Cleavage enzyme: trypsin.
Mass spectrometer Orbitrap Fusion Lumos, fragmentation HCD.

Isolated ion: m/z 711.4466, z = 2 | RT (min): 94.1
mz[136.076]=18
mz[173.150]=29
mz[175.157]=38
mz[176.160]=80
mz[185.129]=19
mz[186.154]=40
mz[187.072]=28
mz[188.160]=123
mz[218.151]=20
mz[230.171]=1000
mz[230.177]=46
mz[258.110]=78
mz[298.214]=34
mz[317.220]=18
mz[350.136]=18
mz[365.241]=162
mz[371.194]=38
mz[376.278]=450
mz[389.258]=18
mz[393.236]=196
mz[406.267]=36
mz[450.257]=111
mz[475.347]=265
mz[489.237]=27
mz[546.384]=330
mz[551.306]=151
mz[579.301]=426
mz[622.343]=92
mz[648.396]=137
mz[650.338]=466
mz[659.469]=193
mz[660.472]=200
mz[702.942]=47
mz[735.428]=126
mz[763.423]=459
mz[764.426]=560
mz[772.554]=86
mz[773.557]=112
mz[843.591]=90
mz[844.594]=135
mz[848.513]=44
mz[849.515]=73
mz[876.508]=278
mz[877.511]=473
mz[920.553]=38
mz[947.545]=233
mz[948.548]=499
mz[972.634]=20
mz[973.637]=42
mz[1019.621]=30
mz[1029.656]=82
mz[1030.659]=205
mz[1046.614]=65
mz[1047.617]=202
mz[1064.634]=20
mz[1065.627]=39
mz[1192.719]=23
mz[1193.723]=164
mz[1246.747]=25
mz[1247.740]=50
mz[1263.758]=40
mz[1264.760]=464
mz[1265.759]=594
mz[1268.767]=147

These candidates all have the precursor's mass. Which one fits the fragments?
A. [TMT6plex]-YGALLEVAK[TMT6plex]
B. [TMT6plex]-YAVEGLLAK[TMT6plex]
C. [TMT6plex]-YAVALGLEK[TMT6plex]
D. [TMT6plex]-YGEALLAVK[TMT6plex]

Answer: D ([TMT6plex]-YGEALLAVK[TMT6plex]). Matches (b and y ions) = 8 for A, 4 for B, 4 for C and 16 for D.

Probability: 99%
Peak labels: Y immonium at 136.076, tag ion at 230.171, internal GEA at 258.110, internal ALL at 298.214, a1 at 365.241, internal GEAL at 371.194, y1 at 376.278, b1 at 393.236, b2 at 450.257, y2 at 475.347, y3 at 546.384, a3 at 551.306, b3 at 579.301, a4 at 622.343, b4 at 650.338, y4 at 659.469, a5 at 735.428, b5 at 763.423, y5 at 772.554, y6 at 843.591, a6 at 848.513, b6 at 876.508, b7 at 947.545, y7 at 972.634, y8 at 1029.656, b8 at 1046.614